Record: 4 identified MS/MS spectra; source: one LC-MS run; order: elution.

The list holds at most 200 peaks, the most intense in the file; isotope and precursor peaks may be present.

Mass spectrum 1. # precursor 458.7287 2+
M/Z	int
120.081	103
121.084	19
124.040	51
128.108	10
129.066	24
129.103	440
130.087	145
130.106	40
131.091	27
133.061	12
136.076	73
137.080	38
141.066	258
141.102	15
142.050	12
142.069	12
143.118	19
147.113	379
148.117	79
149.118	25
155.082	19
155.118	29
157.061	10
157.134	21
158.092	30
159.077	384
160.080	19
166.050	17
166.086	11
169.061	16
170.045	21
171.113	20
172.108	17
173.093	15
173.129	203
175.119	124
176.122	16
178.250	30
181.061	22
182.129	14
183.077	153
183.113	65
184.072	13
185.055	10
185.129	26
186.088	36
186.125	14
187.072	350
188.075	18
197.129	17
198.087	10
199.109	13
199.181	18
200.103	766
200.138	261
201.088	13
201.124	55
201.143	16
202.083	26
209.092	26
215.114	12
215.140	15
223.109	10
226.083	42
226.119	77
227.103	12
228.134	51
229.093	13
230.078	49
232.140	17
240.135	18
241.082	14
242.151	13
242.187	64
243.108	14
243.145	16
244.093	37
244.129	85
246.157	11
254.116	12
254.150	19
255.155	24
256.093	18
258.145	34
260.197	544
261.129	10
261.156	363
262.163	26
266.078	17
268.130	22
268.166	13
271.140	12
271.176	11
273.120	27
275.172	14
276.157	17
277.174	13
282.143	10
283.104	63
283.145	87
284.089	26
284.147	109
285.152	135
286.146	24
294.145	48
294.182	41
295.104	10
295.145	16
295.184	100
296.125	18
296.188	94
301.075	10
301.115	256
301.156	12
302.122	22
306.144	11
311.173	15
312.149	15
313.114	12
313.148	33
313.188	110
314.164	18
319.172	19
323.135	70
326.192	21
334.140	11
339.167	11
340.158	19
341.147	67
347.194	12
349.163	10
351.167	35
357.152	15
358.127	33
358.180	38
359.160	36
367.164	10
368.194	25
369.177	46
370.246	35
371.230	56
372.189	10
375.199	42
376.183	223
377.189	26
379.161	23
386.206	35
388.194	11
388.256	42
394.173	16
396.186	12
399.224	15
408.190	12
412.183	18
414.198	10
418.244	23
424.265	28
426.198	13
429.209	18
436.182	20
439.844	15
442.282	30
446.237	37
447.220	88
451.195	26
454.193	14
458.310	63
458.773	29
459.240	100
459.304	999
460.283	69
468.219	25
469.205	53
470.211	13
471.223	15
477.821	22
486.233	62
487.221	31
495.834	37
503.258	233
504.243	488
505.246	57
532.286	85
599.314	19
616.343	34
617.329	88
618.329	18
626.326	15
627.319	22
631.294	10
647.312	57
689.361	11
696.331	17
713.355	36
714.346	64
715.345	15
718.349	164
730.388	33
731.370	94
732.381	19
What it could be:
  GENIGANNK - very high
Precursor error: +2.0 ppm | Matched intensity: 28% | Protein match: D-xylose-binding periplasmic protein (Moth_2022, Q2RGX1) | Location: 307-315
Peaks accounted for: 129.103 is y1-H2O; 159.077 is a2; 147.113 is y1; 261.156 is y2; 187.072 is b2; 301.115 is b3; 503.258 is y5; 130.087 is y1-NH3; 244.129 is y2-NH3; 148.117 is y1 isotope; 283.104 is b3-H2O; 486.233 is y5-NH3; 375.199 is y3; 130.106 is y1-H2O isotope; 446.237 is y4; 713.355 is y7-NH3; 386.206 is a4; 616.343 is y6; 730.388 is y7; 131.091 is y1-NH3 isotope; 273.120 is a3; 284.089 is b3-NH3; 302.122 is b3 isotope; 160.080 is a2 isotope; 599.314 is y6-NH3; 429.209 is y4-NH3; 188.075 is b2 isotope; 243.145 is y2-H2O; 169.061 is b2-H2O; 471.223 is b5; 357.152 is int. GANN; 454.193 is b5-NH3; 243.108 is int. GAN; 242.151 is int. IGA; 396.186 is b4-H2O; 414.198 is b4

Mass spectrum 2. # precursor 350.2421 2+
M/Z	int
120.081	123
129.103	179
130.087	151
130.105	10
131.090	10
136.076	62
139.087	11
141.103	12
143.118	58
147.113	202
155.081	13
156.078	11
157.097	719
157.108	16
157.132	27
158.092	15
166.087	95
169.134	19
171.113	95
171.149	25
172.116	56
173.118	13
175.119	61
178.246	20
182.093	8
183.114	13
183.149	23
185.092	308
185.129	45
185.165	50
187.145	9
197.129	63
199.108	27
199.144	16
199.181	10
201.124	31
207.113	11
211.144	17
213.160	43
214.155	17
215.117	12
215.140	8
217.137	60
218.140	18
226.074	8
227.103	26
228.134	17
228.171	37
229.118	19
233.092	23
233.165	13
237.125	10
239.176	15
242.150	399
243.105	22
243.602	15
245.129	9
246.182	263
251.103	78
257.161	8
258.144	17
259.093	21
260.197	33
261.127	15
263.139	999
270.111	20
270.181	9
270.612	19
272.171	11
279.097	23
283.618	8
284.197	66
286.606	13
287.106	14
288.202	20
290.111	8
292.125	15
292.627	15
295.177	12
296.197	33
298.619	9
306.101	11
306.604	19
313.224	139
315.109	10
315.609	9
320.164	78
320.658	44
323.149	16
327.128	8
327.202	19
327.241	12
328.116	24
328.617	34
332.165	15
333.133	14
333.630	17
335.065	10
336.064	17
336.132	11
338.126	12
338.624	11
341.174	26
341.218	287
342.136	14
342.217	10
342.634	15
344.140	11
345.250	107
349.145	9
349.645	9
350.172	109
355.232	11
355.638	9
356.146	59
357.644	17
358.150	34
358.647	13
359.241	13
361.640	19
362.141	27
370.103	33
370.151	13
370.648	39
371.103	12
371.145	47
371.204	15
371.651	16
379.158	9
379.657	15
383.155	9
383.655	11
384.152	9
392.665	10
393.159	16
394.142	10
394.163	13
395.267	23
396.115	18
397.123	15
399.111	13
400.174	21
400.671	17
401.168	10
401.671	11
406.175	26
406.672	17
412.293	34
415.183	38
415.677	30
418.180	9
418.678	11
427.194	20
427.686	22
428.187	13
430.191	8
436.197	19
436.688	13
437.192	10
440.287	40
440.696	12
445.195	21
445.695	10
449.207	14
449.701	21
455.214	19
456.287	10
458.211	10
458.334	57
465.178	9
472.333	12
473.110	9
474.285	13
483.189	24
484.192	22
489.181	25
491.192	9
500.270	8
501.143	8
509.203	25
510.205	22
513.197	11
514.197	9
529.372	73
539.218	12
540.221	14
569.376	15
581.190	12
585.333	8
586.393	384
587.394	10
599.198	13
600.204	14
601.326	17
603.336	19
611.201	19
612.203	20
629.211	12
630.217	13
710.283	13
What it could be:
  LGALVVK - very high
Precursor error: +0.8 ppm | Matched intensity: 30%
Peaks accounted for: 242.150 is b3; 586.393 is y6; 341.218 is int. GALV; 246.182 is y2; 147.113 is y1; 129.103 is y1-H2O; 130.087 is y1-NH3; 345.250 is y3; 171.113 is b2; 529.372 is y5; 284.197 is int. ALV; 143.118 is a2; 458.334 is y4; 228.171 is y2-H2O; 214.155 is a3; 327.241 is y3-H2O; 355.232 is b4; 587.394 is y6 isotope; 130.105 is y1-H2O isotope; 131.090 is y1-NH3 isotope

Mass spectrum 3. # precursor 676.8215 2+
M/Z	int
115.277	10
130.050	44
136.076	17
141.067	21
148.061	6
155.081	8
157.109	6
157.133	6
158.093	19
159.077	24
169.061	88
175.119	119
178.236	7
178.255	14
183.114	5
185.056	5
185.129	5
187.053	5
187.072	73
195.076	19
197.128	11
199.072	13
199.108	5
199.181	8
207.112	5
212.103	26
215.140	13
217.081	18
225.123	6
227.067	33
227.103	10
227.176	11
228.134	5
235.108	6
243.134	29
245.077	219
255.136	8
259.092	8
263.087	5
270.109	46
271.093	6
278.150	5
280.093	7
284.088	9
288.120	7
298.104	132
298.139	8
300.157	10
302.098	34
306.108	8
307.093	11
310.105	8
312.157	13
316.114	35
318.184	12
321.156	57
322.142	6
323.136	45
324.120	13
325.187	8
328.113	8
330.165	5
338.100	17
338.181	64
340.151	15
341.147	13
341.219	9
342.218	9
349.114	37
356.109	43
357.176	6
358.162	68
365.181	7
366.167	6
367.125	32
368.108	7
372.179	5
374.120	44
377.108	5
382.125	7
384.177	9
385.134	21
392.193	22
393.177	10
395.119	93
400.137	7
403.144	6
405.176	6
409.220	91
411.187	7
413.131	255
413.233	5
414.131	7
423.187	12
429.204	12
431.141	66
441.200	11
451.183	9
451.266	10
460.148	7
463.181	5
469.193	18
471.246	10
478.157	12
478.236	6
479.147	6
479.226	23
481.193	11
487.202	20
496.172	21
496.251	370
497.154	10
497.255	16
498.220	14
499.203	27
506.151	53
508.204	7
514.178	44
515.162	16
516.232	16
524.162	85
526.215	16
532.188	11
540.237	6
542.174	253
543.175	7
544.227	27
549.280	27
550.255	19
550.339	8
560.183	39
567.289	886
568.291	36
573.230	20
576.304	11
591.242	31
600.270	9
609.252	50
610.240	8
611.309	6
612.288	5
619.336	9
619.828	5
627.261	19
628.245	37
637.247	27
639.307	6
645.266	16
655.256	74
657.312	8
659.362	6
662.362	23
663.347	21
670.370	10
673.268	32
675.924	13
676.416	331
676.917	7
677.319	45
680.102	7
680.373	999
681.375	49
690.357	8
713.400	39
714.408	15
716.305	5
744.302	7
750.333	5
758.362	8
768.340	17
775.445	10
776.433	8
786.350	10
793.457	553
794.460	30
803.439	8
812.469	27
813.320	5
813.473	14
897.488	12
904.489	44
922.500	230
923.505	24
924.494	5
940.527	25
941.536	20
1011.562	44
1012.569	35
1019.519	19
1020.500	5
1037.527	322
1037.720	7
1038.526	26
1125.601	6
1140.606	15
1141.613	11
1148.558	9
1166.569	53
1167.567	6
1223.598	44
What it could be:
  EGEDELLASAYR - very high
Precursor error: +2.1 ppm | Matched intensity: 73%
Peaks accounted for: 680.373 is y6; 567.289 is y5; 793.457 is y7; 496.251 is y4; 1037.527 is y9; 413.131 is b4-H2O; 542.174 is b5-H2O; 922.500 is y8; 245.077 is int. ED; 298.104 is b3-H2O; 175.119 is y1; 409.220 is y3; 169.061 is b2-H2O; 655.256 is b6-H2O; 187.072 is b2; 358.162 is int. DEL; 431.141 is b4; 338.181 is y2; 321.156 is y2-NH3; 1166.569 is y10; 681.375 is y6 isotope; 374.120 is int. EDE; 904.489 is y8-H2O; 1223.598 is y11; 356.109 is int. EDE-H2O; 560.183 is b5; 568.291 is y5 isotope; 316.114 is b3; 302.098 is int. GED; 227.067 is int. ED-H2O; 673.268 is b6; 794.460 is y7 isotope; 243.134 is int. EL; 549.280 is y5-H2O; 1038.526 is y9 isotope; 923.505 is y8 isotope; 159.077 is a2; 662.362 is y6-H2O; 479.226 is y4-NH3; 392.193 is y3-NH3; 663.347 is y6-NH3; 487.202 is int. EDEL; 158.093 is y1-NH3; 1019.519 is y9-H2O; 217.081 is int. ED-CO; 136.076 is Y immonium; 768.340 is b7-H2O; 497.255 is y4 isotope; 340.151 is int. DEL-H2O; 215.140 is int. EL-CO; 227.176 is int. LL; 532.188 is a5; 471.246 is int. DELL; 786.350 is b7; 393.177 is int. ASAY; 775.445 is y7-H2O; 284.088 is int. GED-H2O; 1148.558 is y10-H2O; 776.433 is y7-NH3; 199.181 is int. LL-CO; 758.362 is a7; 543.175 is b5-H2O isotope; 414.131 is b4-H2O isotope; 288.120 is a3; 225.123 is int. EL-H2O; 157.109 is y1-H2O; 322.142 is int. SAY; 478.236 is y4-H2O; 235.108 is int. AY; 157.133 is int. LA-CO; 1167.567 is y10 isotope; 403.144 is a4; 185.129 is int. LA; 1020.500 is y9-NH3; 207.112 is int. AY-CO
Probable co-eluting peptide: NPEAQVYVLYR (2+), giving 212.103 is b2; 341.147 is b3; 451.266 is y3; 550.339 is y4; 639.307 is b6; 713.400 is y5; 812.469 is y6; 940.527 is y7; 1011.562 is y8; 1140.606 is y9

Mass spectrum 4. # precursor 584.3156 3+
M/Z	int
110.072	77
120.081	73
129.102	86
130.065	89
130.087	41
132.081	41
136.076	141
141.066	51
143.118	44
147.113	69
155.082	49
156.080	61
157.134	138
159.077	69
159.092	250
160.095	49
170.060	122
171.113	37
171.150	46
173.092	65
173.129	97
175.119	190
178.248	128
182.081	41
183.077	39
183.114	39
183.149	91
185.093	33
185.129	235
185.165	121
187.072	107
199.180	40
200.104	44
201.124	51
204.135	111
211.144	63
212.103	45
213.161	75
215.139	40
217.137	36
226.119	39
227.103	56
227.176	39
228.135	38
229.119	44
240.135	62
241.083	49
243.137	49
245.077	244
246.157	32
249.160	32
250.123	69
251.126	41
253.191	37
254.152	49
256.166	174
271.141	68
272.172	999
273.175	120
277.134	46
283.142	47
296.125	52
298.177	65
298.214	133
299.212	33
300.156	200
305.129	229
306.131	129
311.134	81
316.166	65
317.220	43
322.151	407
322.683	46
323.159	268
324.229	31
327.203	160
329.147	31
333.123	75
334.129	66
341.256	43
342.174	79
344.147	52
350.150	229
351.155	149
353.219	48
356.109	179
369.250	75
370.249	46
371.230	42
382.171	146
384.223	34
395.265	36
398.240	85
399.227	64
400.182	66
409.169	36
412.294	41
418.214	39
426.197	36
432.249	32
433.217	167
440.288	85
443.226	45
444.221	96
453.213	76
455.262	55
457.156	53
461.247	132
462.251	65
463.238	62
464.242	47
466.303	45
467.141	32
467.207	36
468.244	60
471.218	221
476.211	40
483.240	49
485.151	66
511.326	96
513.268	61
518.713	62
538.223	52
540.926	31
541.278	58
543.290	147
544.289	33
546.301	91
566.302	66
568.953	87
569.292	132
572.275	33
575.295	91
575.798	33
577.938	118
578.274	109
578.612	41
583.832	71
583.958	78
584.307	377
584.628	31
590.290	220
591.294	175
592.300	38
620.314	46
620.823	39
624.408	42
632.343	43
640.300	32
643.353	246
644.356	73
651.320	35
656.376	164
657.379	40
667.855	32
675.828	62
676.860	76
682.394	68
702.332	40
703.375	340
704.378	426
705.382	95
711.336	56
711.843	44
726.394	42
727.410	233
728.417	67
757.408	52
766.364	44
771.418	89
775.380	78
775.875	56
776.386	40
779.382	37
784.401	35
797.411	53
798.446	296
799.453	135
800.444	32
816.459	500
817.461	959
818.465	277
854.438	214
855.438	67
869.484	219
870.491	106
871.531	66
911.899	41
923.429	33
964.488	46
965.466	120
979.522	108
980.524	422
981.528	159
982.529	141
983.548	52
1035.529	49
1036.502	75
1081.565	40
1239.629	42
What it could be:
  GEIVLGTVQGDLHDIGK - high
Precursor error: -0.7 ppm | Matched intensity: 9% | Protein match: Cobalamin B12-binding protein (Moth_1447, Q2RII2) | Location: 420-436
Peaks accounted for: 854.438 is y8; 300.156 is b3; 965.466 is y9-NH3; 204.135 is y2; 187.072 is b2; 129.102 is y1-H2O; 110.072 is H immonium; 676.860 is y13^2+; 147.113 is y1; 159.077 is a2; 682.394 is y6; 855.438 is y8 isotope; 399.227 is b4; 541.278 is y10^2+; 797.411 is y7; 483.240 is y9-NH3^2+; 620.314 is y12^2+; 964.488 is y9-H2O; 317.220 is y3; 371.230 is a4; 1239.629 is y12; 726.394 is y14^2+; 130.087 is y1-NH3; 1081.565 is y10; 432.249 is y4; 667.855 is y13-H2O^2+
Probable co-eluting peptide: LALAAALVGDPR (2+), giving 175.119 is y1; 185.129 is b2; 272.172 is y2; 298.214 is b3; 369.250 is b4; 440.288 is b5; 444.221 is y4; 511.326 is b6; 543.290 is y5; 624.408 is b7; 656.376 is y6; 727.410 is y7; 798.446 is y8; 869.484 is y9

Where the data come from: Sample species: Moorella thermoacetica ATCC 39073. Experimental condition: strain: ATCC 39073. Digestion of the proteins employed trypsin. These are HCD spectra acquired on Orbitrap Fusion Lumos.